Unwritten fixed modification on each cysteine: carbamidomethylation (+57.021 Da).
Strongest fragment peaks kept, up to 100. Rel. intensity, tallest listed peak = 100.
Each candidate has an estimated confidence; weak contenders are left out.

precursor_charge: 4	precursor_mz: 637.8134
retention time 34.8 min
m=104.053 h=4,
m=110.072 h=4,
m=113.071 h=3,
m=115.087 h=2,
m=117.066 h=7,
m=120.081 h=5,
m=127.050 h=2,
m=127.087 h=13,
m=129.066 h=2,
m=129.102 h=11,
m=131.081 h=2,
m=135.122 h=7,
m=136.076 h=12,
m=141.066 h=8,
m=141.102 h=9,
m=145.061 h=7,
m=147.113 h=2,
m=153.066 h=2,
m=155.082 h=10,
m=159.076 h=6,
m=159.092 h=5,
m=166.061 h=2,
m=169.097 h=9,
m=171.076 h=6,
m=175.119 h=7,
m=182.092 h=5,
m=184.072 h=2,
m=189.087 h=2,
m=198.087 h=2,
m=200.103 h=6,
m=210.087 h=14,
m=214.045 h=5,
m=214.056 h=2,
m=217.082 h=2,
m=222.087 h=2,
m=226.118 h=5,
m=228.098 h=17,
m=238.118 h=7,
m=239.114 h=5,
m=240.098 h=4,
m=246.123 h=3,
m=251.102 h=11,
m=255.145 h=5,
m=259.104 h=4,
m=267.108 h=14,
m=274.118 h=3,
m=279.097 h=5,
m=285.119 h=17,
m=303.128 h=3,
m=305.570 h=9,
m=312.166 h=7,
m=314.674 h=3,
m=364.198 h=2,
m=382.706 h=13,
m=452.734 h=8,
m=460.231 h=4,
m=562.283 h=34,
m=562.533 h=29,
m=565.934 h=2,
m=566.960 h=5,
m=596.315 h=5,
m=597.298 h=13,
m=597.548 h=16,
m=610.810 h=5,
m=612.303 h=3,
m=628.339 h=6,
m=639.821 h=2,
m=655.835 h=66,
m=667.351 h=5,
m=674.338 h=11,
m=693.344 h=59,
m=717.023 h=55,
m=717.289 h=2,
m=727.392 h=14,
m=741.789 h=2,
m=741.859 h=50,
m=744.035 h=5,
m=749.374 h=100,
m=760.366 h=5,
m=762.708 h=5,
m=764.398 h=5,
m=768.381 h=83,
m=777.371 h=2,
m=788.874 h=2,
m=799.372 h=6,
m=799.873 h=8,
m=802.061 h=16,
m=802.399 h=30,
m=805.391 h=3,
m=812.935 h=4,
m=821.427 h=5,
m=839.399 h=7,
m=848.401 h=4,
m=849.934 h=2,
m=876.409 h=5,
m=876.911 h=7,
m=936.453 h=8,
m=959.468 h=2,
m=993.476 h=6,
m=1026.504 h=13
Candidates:
1) GSTGPAGIRGPN(deam)GDAGRP(ox)GEPGLMGPR	secure
Chemical formula: C104H170N36O37S
Calculated monoisotopic mass: 2547.2248 Da
Mass error: -0.1 ppm
Protein: Collagen alpha-2(I) chain (Col1a2, Q01149)
Protein positions: 430-456
Taxon: Mus musculus
Marked peaks: y1 at 175.119 | y4 at 460.231 | y7 at 727.392 | y7 2+ at 364.198 | y10 at 1026.504 | y13 2+ at 655.835 | y15 2+ at 741.859 | y16 2+ at 799.372 | y18 2+ at 876.409 | y20 3+ at 674.338 | y21 3+ at 693.344 | y22 3+ at 717.023 | y23 3+ at 749.374 | y24 3+ at 768.381 | y25 3+ at 802.061 | b2 at 145.061 | b4 at 303.128 | b13 2+ at 562.283 | y2-NH3 at 255.145 | y3-NH3 at 312.166 | b2-H2O at 127.050 | b3-H2O at 228.098 | b4-H2O at 285.119 | a2 at 117.066 | internal GP-CO at 127.087 | internal AG at 129.066 | internal TG-CO at 131.081 | internal TG-H2O at 141.066 | internal PA-CO at 141.102 | internal GP at 155.082 | internal TG at 159.076 | internal PA at 169.097 | internal P(ox)G at 171.076 | internal ST at 189.087 | internal GPA at 226.118 | imm. M at 104.053 | y16 2+ iso1 at 799.873 | y25 3+ iso1 at 802.399 | y18 2+ iso1 at 876.911

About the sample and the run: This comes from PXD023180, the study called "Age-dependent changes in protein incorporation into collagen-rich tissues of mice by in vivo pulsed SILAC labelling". Sample origin: Mus musculus. Digest: trypsin. Precursors were fragmented using HCD.